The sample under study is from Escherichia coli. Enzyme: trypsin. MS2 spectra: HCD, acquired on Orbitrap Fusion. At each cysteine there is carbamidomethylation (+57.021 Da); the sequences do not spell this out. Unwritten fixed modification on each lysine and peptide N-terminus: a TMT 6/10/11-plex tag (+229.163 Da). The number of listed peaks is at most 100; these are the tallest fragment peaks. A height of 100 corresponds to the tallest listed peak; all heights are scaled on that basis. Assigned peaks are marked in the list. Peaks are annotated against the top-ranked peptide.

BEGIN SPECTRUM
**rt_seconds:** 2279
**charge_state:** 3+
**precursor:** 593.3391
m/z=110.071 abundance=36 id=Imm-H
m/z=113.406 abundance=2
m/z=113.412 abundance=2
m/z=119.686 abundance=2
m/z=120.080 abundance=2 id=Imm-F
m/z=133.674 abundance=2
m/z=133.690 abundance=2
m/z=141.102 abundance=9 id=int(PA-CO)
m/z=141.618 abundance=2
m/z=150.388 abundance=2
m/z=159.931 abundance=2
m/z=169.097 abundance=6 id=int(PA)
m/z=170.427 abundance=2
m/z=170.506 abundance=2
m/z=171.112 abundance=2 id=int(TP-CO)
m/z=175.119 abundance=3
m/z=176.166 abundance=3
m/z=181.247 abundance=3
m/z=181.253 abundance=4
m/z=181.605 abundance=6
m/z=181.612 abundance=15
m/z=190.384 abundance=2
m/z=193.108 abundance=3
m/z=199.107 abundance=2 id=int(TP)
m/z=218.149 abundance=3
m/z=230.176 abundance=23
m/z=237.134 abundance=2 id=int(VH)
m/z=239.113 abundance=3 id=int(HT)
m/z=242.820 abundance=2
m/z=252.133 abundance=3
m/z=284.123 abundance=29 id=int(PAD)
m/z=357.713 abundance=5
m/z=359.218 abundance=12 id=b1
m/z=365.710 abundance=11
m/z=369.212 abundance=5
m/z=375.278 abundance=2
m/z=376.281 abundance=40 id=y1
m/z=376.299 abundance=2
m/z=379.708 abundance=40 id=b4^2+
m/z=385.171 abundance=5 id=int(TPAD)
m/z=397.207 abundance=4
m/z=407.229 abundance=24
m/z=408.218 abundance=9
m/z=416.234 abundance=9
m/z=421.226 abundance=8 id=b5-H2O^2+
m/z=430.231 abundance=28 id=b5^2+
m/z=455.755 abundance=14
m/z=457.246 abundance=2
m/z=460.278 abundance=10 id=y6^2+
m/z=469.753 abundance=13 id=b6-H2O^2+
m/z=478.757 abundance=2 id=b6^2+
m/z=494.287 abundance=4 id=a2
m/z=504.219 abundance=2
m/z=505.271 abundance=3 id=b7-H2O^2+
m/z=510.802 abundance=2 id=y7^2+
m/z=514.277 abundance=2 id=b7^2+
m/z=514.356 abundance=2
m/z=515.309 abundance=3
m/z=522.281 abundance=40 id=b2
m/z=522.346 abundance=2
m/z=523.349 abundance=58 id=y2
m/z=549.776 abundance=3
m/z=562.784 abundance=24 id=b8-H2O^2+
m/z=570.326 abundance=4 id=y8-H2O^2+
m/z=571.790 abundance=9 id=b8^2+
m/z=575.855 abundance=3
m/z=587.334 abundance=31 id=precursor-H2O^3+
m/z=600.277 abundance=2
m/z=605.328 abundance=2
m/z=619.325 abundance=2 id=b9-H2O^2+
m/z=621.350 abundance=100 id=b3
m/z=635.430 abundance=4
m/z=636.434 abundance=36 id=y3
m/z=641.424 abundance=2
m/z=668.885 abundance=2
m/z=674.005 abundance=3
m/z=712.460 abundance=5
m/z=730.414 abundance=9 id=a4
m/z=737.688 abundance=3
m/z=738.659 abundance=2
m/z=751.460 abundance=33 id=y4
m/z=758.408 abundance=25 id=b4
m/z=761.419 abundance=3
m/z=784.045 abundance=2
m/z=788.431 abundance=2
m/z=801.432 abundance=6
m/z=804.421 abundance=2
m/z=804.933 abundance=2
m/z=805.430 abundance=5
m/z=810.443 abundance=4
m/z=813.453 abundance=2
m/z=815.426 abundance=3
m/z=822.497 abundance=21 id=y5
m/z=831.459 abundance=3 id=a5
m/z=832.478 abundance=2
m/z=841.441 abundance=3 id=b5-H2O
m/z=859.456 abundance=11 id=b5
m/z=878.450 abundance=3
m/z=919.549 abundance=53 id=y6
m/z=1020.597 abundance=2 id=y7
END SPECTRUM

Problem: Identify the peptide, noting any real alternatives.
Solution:
* EYVHTPADLFK | 0.99

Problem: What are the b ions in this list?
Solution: b1, b2, b3, b4, b5, b6, b7 and b8.

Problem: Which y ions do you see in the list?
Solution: y1, y2, y3, y4, y5, y6 and y7.

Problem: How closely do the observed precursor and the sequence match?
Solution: The theoretical m/z is 593.3345, which gives an error of +7.8 ppm.

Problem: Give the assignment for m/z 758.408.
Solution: The m/z 758.408 peak is b4, meaning the first 4 residues (EYVH), charge 1+.